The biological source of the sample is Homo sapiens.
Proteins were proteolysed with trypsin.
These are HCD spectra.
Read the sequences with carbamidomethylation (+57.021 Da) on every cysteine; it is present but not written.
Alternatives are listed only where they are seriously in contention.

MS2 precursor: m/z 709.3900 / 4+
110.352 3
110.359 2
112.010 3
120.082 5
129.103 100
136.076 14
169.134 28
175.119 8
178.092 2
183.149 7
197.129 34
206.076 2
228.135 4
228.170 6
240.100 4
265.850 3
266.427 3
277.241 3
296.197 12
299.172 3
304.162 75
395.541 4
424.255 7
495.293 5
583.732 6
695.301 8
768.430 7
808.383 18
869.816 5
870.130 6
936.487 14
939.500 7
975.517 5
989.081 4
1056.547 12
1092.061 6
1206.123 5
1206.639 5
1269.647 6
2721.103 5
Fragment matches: 175.119 [y1 +R]; 304.162 [y2 +E]; 695.301 [y5 +EFD]; 808.383 [y6 +I]; 936.487 [y7 +K]; 1269.647 [y10 +GYL]; 939.500 [y15^2]; 1056.547 [y17^2 +YA]; 1092.061 [y18^2 +A]; 228.170 [b2 +KV]; 296.197 [internal VPV]; 299.172 [internal VQA]; 424.255 [internal PVVQ]; 495.293 [internal PVVQA]; 120.082 [F immonium]; 136.076 [Y immonium]
Sequences that fit:
1. KVPVVQAYAFGKYLGYLKIEFDER at M+1 (90%)
Molecular formula: C136H205N31O35 | Intensity explained: 45% | Taxon: Homo sapiens | Neutral mass: 2833.531 Da (M+1 peak) | Order not shown by the fragments: K1-V2, P3-Q6, Y8-A9, F10-L14, G15-L17, E20-D22